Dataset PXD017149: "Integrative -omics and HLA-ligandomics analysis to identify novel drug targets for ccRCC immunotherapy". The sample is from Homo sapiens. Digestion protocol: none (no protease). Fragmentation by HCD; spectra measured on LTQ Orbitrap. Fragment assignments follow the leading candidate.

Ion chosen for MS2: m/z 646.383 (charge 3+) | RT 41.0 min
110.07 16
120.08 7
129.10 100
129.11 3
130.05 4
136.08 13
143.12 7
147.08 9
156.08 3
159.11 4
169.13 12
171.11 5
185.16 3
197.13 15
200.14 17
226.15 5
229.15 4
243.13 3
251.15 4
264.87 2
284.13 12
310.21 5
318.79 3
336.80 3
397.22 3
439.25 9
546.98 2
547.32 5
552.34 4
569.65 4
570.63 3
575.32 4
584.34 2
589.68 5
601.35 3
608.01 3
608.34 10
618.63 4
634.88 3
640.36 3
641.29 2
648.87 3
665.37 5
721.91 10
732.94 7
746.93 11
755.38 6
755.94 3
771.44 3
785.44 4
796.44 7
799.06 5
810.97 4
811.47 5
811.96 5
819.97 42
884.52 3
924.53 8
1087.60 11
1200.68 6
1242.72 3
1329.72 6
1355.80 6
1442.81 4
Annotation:
| m/z | ion |
|---|---|
| 110.07 | imm. H |
| 130.05 | y1-NH3 |
| 136.08 | imm. Y |
| 143.12 | a2 |
| 147.08 | y1 |
| 171.11 | b2 |
| 284.13 | y2 |
| 310.21 | internal-PVI |
| 397.22 | y3 |
| 439.25 | internal-PVIE |
| 546.98 | y14³⁺ |
| 552.34 | internal-PVIEL |
| 589.68 | y15³⁺ |
| 665.37 | y11²⁺ |
| 721.91 | y12²⁺ |
| 771.44 | y13²⁺ |
| 796.44 | y7 |
| 810.97 | y14-H2O²⁺ |
| 811.47 | y14-H2O²⁺ M+1 |
| 819.97 | y14²⁺ |
| 924.53 | y8 |
| 1087.60 | y9 |
| 1200.68 | y10 |
| 1329.72 | y11 |
| 1442.81 | y12 |
Peptide call: VAKPVIELYKSRGVLHQ
How sure: very strong, 99%
Chemical formula: C89H149N25O23 | Calculated mass: 1936.1258 Da | Share of listed intensity explained: 42% | Bonds covered: 12 of 16 | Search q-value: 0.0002 | Observed mass: 1936.127 Da | Order not shown by the fragments: V1-A2, S11-V14